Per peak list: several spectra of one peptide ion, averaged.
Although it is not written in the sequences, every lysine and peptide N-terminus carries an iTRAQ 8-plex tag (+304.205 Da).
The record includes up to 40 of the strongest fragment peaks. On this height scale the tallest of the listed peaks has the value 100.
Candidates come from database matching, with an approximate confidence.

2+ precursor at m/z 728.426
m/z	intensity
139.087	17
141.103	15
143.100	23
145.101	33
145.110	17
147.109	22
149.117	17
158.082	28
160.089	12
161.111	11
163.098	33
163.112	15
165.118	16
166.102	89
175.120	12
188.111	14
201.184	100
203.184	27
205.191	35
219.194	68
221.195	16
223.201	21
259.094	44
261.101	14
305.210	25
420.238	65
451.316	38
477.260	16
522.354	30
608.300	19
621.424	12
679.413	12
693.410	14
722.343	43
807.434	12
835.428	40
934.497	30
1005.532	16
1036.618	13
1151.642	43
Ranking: {"DGMNLVAK": "99%"}
Chemical formula: C49[13C]14H110N16[15N]2O18S | Intensity explained: 32% | Bond coverage: 7 of 7
Explained peaks: whole tag = 305.210; b1 = 420.238; y1 = 451.316; b2 = 477.260; y2 = 522.354; b3 = 608.300; y3 = 621.424; b4 = 722.343; a5 = 807.434; b5 = 835.428; b6 = 934.497; b7 = 1005.532; y7 = 1036.618

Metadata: Species: Escherichia coli. The technique used to fragment the peptides was HCD.